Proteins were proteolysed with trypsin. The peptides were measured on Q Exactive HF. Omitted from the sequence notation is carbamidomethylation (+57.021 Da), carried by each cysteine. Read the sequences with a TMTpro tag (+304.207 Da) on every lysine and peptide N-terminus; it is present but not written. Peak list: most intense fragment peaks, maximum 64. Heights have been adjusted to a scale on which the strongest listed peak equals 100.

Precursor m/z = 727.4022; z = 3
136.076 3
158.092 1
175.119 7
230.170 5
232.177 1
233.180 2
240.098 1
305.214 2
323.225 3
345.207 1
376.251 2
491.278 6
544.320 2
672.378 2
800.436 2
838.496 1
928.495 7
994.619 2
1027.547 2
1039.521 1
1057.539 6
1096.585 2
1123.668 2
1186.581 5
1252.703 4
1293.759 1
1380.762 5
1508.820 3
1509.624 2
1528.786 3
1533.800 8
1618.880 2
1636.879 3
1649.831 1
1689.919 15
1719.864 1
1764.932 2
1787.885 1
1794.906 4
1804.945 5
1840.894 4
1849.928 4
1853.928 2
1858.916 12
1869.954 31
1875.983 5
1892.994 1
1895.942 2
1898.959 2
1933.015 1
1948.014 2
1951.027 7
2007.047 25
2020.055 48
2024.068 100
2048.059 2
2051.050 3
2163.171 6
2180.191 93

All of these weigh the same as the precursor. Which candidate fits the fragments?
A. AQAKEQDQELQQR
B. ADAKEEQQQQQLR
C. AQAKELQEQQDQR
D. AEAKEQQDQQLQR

Option: B; peptide: ADAKEEQQQQQLR. Match counts for b and y ions: 5 for A, 20 for B, 3 for C and 8 for D.

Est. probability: 99%
Peak identities: {"y1-17": 158.09, "y1": 175.12, "tag ion": 305.21, "b1": 376.25, "b2": 491.28, "y4": 544.32, "y5": 672.38, "y6": 800.44, "y7": 928.50, "b4": 994.62, "y8-18": 1039.52, "y8": 1057.54, "b5": 1123.67, "y9": 1186.58, "b6": 1252.70, "b7": 1380.76, "b8": 1508.82, "y10": 1618.88, "b9": 1636.88, "y11": 1689.92, "b10": 1764.93, "y12": 1804.95, "b11-17": 1875.98, "b11": 1892.99, "p": 2180.19}